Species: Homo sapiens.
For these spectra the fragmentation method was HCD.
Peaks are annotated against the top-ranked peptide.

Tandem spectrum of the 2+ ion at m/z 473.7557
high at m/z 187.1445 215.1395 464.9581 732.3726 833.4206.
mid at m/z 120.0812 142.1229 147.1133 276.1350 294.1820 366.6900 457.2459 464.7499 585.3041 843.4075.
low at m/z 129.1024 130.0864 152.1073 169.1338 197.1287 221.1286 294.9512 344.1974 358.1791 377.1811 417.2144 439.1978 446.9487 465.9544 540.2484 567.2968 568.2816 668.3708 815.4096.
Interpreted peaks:
120.0812	imm. F
129.1024	y1-H2O
130.0864	y1-NH3
147.1133	y1
187.1445	a2
197.1287	b2-H2O
215.1395	b2
276.1350	int(FQ)
294.1820	y2
344.1974	b3-H2O
358.1791	y5-NH3²⁺
366.6900	y5²⁺
377.1811	int(TFQ)
417.2144	y6²⁺
439.1978	int(FQY)
457.2459	y3
464.7499	parent-H2O²⁺
540.2484	int(TFQY)
567.2968	y4-H2O
568.2816	y4-NH3
585.3041	y4
732.3726	y5
815.4096	y6-H2O
833.4206	y6
Assignment: ITFQYFK
Conf.: confident, 99%
Modifications: none | Elemental formula: C48H67N9O11 | Precursor error: +0.9 ppm | Intensity explained: 83% | Protein: Calcipressin-1 (RCAN1, P53805) | Position in protein: 98-104